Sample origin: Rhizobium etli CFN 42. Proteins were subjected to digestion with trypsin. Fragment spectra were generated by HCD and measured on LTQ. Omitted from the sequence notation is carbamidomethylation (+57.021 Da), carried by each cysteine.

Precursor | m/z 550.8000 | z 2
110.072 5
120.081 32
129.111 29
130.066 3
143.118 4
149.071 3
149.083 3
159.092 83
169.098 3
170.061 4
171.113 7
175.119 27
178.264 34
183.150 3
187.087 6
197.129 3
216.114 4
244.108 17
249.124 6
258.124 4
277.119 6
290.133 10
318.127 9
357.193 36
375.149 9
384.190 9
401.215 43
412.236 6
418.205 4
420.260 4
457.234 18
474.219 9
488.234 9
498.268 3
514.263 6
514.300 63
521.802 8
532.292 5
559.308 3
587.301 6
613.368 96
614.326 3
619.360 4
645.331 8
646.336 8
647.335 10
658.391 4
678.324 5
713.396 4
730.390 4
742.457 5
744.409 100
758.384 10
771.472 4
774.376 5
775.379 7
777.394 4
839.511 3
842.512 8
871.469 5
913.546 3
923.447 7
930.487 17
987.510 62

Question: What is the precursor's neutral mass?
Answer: 1099.585 Da = 2 × (m/z − 1.00728).

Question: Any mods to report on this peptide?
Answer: No modifications to list.

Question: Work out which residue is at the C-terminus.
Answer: Arginine, R.

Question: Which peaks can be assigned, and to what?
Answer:
175.119 y1
401.215 y3
514.300 y4
613.368 y5
744.409 y6
930.487 y7
987.510 y8
171.113 b2
357.193 b3
488.234 b4
587.301 b5
384.190 y3-NH3
457.234 y7-NH3 2+
143.118 a2
559.308 a5
216.114 internal GW-CO
244.108 internal GW
290.133 internal WM-CO
318.127 internal WM
375.149 internal GWM
474.219 internal GWMV
159.092 imm. W

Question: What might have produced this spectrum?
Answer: IGWMVLPER (0.99)